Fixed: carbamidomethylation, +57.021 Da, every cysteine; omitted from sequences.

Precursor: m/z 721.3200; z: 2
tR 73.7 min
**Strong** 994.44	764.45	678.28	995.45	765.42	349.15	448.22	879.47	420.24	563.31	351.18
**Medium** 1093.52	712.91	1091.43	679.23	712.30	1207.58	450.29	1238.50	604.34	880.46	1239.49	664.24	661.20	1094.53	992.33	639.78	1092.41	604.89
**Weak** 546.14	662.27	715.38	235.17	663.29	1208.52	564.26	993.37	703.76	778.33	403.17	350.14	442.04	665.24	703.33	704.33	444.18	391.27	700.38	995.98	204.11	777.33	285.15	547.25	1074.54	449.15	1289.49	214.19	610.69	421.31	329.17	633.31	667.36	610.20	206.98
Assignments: y2 +GK 204.11 | y3 +F 351.18 | y4 +V 450.29 | y5 +C 610.20 | y6 +G 667.36 | y7 +P 764.45 | y8 +D 879.47 | y9 +D 994.44 | y10 +V 1093.52 | y11 +N 1207.58 | y11++ 604.34 | y12++ +A 639.78 | b2 +YA 235.17 | b3 +N 349.15 | b4 +V 448.22 | b5 +D 563.31 | b6 +D 678.28 | b9 +PGC 992.33 | b10 +V 1091.43 | b11 +F 1238.50 | b5-NH3 546.14 | b6-NH3 661.20 | b10-NH3 1074.54 | a4 420.24 | precursor-H2O++ 712.30 | b3 M+1 350.14 | b4 M+1 449.15 | b5 M+1 564.26 | b6 M+1 679.23 | y7 M+1 765.42 | y8 M+1 880.46 | b9 M+1 993.37 | y9 M+1 995.45 | b10 M+1 1092.41 | y10 M+1 1094.53 | y11 M+1 1208.52 | b11 M+1 1239.49
Potential peptides:
#1 YANVDDPGCVFGK, 0.99
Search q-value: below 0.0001 | Protein: Uncharacterized protein (AB1Y20_009721, A0AB34K7D8) | Order not fixed by the main ion series: G12-K13

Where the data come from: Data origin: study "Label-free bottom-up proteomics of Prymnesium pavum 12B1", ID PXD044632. The specimen is from Prymnesium parvum. Sample conditions: strain: 12B1; material: lyophilized cell pellet; extract: tryptic peptides (urea/SDS lysate). Proteins were cut into peptides with trypsin. Fragment spectra were generated by CID and measured on Orbitrap Fusion. The fragment scans are low resolution (about ±0.5 m/z).